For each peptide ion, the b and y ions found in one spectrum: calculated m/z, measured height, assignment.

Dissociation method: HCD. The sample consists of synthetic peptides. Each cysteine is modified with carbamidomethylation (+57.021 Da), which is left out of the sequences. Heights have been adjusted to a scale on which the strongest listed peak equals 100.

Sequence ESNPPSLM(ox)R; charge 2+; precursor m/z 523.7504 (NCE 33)
- mz=175.119 int=6 ion=y1
- mz=217.082 int=5 ion=b2
- mz=310.165 int=16 ion=y5++
- mz=322.154 int=6 ion=y2
- mz=331.125 int=5 ion=b3
- mz=358.692 int=100 ion=y6++
- mz=415.713 int=2 ion=y7++
- mz=435.238 int=6 ion=y3
- mz=459.229 int=5 ion=y8++
- mz=522.270 int=12 ion=y4
- mz=619.323 int=81 ion=y5
- mz=716.376 int=68 ion=y6
- mz=830.419 int=5 ion=y7

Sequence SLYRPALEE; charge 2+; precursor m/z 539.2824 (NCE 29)
- mz=148.060 int=49 ion=y1
- mz=201.123 int=28 ion=b2
- mz=277.103 int=11 ion=y2
- mz=344.692 int=3 ion=b6++
- mz=390.187 int=4 ion=y3
- mz=401.235 int=8 ion=b7++
- mz=465.756 int=13 ion=b8++
- mz=520.288 int=24 ion=b4
- mz=558.277 int=12 ion=y5
- mz=688.378 int=34 ion=b6
- mz=714.378 int=15 ion=y6
- mz=801.462 int=100 ion=b7
- mz=877.441 int=91 ion=y7
- mz=930.504 int=77 ion=b8
- mz=990.525 int=2 ion=y8

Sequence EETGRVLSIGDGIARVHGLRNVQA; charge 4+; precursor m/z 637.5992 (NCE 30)
- mz=259.092 int=5 ion=b2
- mz=379.219 int=2 ion=y7++
- mz=436.727 int=2 ion=b8++
- mz=464.272 int=3 ion=y13+++
- mz=502.615 int=3 ion=y14+++
- mz=521.622 int=11 ion=y15+++
- mz=559.317 int=7 ion=y16+++
- mz=575.334 int=1 ion=y10++
- mz=588.327 int=4 ion=y17+++
- mz=610.852 int=13 ion=y11++
- mz=667.394 int=4 ion=y12++
- mz=672.331 int=2 ion=b6
- mz=695.905 int=33 ion=y13++
- mz=730.086 int=7 ion=y21+++
- mz=744.405 int=2 ion=b21+++
- mz=753.418 int=26 ion=y14++
- mz=757.432 int=5 ion=y7
- mz=763.768 int=33 ion=y22+++
- mz=777.428 int=3 ion=b22+++
- mz=781.929 int=100 ion=y15++
- mz=785.415 int=4 ion=b7
- mz=806.782 int=5 ion=y23+++
- mz=820.114 int=3 ion=b23+++
- mz=827.450 int=1 ion=b16++
- mz=838.471 int=12 ion=y16++
- mz=872.447 int=11 ion=b8
- mz=881.987 int=16 ion=y17++
- mz=894.490 int=1 ion=y8
- mz=938.529 int=1 ion=y18++
- mz=985.531 int=2 ion=b9

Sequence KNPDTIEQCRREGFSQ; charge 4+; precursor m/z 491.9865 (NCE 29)
- mz=147.076 int=100 ion=y1
- mz=234.108 int=11 ion=y2
- mz=243.145 int=21 ion=b2
- mz=340.198 int=6 ion=b3
- mz=455.225 int=24 ion=b4
- mz=520.241 int=6 ion=y8++
- mz=556.273 int=56 ion=b5
- mz=574.934 int=4 ion=y14+++
- mz=577.946 int=36 ion=b14+++
- mz=584.270 int=17 ion=y9++
- mz=606.957 int=93 ion=b15+++
- mz=648.791 int=86 ion=y10++
- mz=669.357 int=6 ion=b6
- mz=705.333 int=17 ion=y11++
- mz=755.857 int=11 ion=y12++